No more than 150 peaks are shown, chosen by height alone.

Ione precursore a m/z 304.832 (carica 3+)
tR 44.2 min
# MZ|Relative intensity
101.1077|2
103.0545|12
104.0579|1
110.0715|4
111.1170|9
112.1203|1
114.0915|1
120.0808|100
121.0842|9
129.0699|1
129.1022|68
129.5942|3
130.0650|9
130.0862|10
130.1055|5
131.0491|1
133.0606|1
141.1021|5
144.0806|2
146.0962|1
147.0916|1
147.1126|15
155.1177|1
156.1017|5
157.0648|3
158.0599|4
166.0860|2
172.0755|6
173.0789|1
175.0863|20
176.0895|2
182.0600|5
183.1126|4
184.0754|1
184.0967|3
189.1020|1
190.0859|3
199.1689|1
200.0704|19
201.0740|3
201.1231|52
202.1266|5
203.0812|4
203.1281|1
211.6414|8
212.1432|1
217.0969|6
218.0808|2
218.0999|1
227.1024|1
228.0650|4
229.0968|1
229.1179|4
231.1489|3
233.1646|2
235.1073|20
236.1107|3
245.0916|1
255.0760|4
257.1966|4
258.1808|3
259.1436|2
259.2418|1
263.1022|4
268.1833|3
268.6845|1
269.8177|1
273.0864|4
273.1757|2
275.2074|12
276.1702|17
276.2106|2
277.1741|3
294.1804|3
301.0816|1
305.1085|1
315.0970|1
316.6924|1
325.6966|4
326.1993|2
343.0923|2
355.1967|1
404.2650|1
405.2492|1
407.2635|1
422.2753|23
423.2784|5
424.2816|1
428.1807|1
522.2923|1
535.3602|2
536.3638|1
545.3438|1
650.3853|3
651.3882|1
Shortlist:
#1 DFDIFKK	0.99
Monoisotopic mass: 911.4753 Da | Source protein: Complement C2 (C2, P21180) | Organism: Mus musculus | Precursor neutral mass: 911.474 Da
Matched peaks:
imm. K	101.11
imm. F	120.08
imm. F M+1	121.08
y1-H2O	129.10
y2-NH3(2+)	129.59
y1-NH3	130.09
y1	147.11
int DI-CO	201.12
int DI-CO M+1	202.13
int DI-CO M+2	203.13
y3(2+)	211.64
y3(2+) M+1	212.14
int DI	229.12
a2	235.11
a2 M+1	236.11
b2-H2O	245.09
y2-H2O	257.20
y2-NH3	258.18
b2	263.10
y4(2+)	268.18
y4(2+) M+1	268.68
y2	275.21
int FK	276.17
y2 M+1	276.21
int FK M+1	277.17
y5-H2O(2+)	316.69
y5(2+)	325.70
y5(2+) M+1	326.20
y3-H2O	404.27
y3-NH3	405.25
y3	422.28
y3 M+1	423.28
y3 M+2	424.28
y4	535.36
y4 M+1	536.36
y5	650.39
y5 M+1	651.39

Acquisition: The sample was prepared from Mus musculus. The study used heparin affinity proteomics to identify heparin-binding proteins in pancreas and plasma of normal mice and mice with caerulein-induced acute pancreatitis. This dataset covers the heparin-bound fraction of plasma from normal mice and mice with acute pancreatitis. Sample conditions: strain: CD1; material: plasma; extract: heparin-bound fraction; health: normal pancreas. Proteins were digested with trypsin. Spectra were acquired on Q Exactive.